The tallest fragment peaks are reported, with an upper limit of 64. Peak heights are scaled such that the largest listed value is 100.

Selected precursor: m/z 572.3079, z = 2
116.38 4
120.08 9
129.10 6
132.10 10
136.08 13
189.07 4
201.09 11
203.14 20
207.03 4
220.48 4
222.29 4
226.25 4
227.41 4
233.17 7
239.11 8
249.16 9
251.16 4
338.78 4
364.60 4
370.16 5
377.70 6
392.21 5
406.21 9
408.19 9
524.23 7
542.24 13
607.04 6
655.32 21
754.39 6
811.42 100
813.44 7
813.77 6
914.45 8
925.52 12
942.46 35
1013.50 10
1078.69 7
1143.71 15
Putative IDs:
1. THMTAIVGMAL-(amid) - 99%
PTMs: amidation on the C-terminus
Molecular formula: C49H86N14O13S2
Monoisotopic mass: 1142.5940 Da
Bond coverage: 8 of 10
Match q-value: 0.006
Protein match: ATP-citrate synthase (ACLY, P53396)
Species: Homo sapiens
Order taken from the database: T1-H2, T4-A5
Fragment matches: {"189.07": "int(GM)", "239.11": "b2", "370.16": "b3", "377.70": "b7++", "406.21": "b8++", "524.23": "b5-H2O", "542.24": "b5", "655.32": "b6", "754.39": "b7", "811.42": "b8", "914.45": "a9", "942.46": "b9", "1013.50": "b10"}

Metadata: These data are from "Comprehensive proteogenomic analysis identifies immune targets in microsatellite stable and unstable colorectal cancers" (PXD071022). Taxonomy: Homo sapiens. The sample: material: primary tumor tissue (colon); clinical group: colorectal adenocarcinoma; extract: HLA class I peptides (W6/32 immunoprecipitation). The peptides were measured without protease digestion. Measurements were performed with Orbitrap Ascend as the instrument.